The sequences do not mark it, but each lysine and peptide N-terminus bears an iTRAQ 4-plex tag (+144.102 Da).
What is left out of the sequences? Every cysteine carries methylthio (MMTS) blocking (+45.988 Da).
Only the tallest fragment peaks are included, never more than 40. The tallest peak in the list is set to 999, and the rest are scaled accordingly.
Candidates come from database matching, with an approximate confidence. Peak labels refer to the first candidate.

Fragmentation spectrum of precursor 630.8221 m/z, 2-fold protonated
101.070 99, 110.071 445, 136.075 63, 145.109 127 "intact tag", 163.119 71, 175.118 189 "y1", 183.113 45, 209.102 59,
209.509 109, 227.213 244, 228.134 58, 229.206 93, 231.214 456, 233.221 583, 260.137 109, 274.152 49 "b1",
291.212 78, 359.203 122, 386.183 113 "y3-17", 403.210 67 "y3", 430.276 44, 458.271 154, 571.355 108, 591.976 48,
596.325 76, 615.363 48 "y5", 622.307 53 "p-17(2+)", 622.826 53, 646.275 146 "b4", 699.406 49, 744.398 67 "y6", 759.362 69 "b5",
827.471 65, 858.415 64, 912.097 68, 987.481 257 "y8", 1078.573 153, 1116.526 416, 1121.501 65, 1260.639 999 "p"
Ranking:
1) ENEEIVPMR 99%
PTMs: only the fixed ones
Precursor error: -0.4 ppm
Matched intensity: 35%
Backbone bonds with an ion: 6 of 8
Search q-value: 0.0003
Neutral mass: 1259.630 Da

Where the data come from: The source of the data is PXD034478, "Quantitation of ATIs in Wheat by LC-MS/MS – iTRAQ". Organisms in this study: Triticum aestivum and Triticum turgidum subsp. durum. Sample details: material: wholemeal flour (grain); extract: total extractable protein (50% 1-propanol, Tris-HCl, DTT), tryptic peptides; itraq mix: control cultivar (114, 116) and ATI-silenced line (115, 117). The protease used was trypsin. The instrument used was Q Exactive HF.